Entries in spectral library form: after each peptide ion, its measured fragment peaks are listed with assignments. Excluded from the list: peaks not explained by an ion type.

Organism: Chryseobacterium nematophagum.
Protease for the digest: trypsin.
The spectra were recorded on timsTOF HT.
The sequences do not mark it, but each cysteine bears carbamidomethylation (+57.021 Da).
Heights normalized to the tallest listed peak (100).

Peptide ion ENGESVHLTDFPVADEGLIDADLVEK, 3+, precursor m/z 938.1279
373.134 13 internal ADEG
375.223 9 y3
383.192 11 internal PVAD
512.237 8 internal PVADE
603.335 10 y5
615.281 8 b11^2+
674.374 25 y6
694.353 10 y13^2+
713.333 23 b13^2+
789.399 85 y7
792.413 54 y15^2+
806.365 15 b15^2+
865.941 7 y16^2+
870.899 14 b16^2+
902.484 100 y8
932.128 19 precursor-H2O^3+
946.937 13 b18-H2O^2+
967.443 8 b9
1015.572 24 y9
1064.466 6 b10-H2O
1072.586 68 y10
1082.472 17 b10
1201.633 9 y11
1211.534 7 b11-H2O
1212.519 12 b11-NH3
1229.541 32 b11
1298.645 9 y12-H2O
1308.593 14 b12-H2O
1316.666 23 y12
1326.592 40 b12
1387.699 17 y13
1407.647 24 b13-H2O
1425.668 13 b13
1479.684 8 b14-NH3
1496.712 44 b14
1565.810 11 y15-H2O
1583.821 77 y15
1611.734 34 b15
1740.775 56 b16
1769.809 16 a17
1779.784 16 b17-H2O
1797.796 49 b17
1893.856 11 b18-NH3
1910.880 63 b18
2005.948 11 b19-H2O
2023.965 34 b19
2060.037 6 y19
2138.988 11 b20
2438.135 13 b23
2537.202 13 b24
2666.256 9 b25
Confidence: 99%

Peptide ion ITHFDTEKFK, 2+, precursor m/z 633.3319
294.183 8 y2
334.188 9 b3-H2O
352.201 4 b3
422.280 5 y3
477.733 2 b8-H2O^2+
486.749 2 b8^2+
499.262 2 b4
501.213 3 internal THFD
526.265 38 y8^2+
551.323 2 y4
567.777 4 y9-H2O^2+
568.283 5 y9-NH3^2+
614.293 11 b5
624.318 3 precursor-H2O^2+
652.371 7 y5
767.399 28 y6
826.379 2 b7-H2O
844.384 6 b7
914.461 41 y7
972.476 8 b8
1033.506 5 y8-H2O
1051.520 13 y8
1101.525 2 b9-H2O
1119.542 4 b9
1152.575 44 y9
1265.656 100 precursor
Confidence: 99%

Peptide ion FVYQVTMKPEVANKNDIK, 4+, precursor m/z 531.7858
260.141 10 internal MK
260.198 7 y2
292.130 19 internal YQ
375.223 10 y3
489.268 22 y4
492.243 8 internal YQVT
538.264 7 b4
564.304 38 y10^2+
617.367 22 y5
626.668 12 y16^3+
628.357 35 y11^2+
639.348 15 internal PEVANK
731.404 36 y6
744.403 31 y13^2+
802.443 80 y7
901.509 30 y8
1030.566 9 y9
1110.591 20 y10-NH3
1127.608 100 y10
1386.735 19 y12
1469.786 10 y13-H2O
1487.790 64 y13
1569.847 18 y14-NH3
1586.867 67 y14
1696.892 29 y15-H2O
1714.917 23 y15
Confidence: 99%